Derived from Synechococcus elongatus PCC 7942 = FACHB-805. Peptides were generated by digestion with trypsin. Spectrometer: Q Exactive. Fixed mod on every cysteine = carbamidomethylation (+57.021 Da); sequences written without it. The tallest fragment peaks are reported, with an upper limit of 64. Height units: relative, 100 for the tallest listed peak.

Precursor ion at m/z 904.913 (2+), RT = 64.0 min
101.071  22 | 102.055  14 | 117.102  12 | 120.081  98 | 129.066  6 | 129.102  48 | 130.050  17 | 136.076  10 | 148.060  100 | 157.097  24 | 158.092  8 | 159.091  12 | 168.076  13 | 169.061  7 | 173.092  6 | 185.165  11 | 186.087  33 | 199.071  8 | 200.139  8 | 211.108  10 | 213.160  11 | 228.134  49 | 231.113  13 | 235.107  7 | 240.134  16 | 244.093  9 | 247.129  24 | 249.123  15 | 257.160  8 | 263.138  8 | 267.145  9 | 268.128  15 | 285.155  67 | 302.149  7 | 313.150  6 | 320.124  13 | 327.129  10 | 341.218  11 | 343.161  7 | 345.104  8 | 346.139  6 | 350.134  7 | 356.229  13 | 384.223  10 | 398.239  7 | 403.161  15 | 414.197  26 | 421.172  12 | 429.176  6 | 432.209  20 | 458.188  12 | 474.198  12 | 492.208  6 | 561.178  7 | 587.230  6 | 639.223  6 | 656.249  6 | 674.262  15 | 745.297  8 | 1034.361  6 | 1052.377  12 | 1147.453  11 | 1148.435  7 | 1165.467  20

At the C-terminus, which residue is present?
Glutamate, i.e. E.

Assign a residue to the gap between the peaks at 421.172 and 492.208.
The peaks are 71.036 apart, matching alanine (A) with residue mass 71.037.

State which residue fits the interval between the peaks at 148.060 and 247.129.
The gap amounts to 99.069; the matching residue is valine (V) at residue mass 99.068.

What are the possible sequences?
  GDFTASEDDNIIVQGVE: 99%

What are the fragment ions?
immonium Q (101.071), immonium E (102.055), immonium F (120.081), y1-H2O (130.050), y1 (148.060), y2 (247.129), internal VQG (285.155), b3 (320.124), internal NII (341.218), internal DNI (343.161), internal DDN (345.104), internal VQGV (384.223), internal IVQG (398.239), b4-H2O (403.161), y4-H2O (414.197), b4 (421.172), y4 (432.209), internal DDNI (458.188), b5-H2O (474.198), b5 (492.208), b10-H2O (1034.361), b10 (1052.377), b11-H2O (1147.453), b11-NH3 (1148.435), b11 (1165.467)

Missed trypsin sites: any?
Zero missed sites.

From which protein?
Phosphate-binding protein (Synpcc7942_2444, Q31KE5), residues 195 to 211.

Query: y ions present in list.
y1, y2 and y4.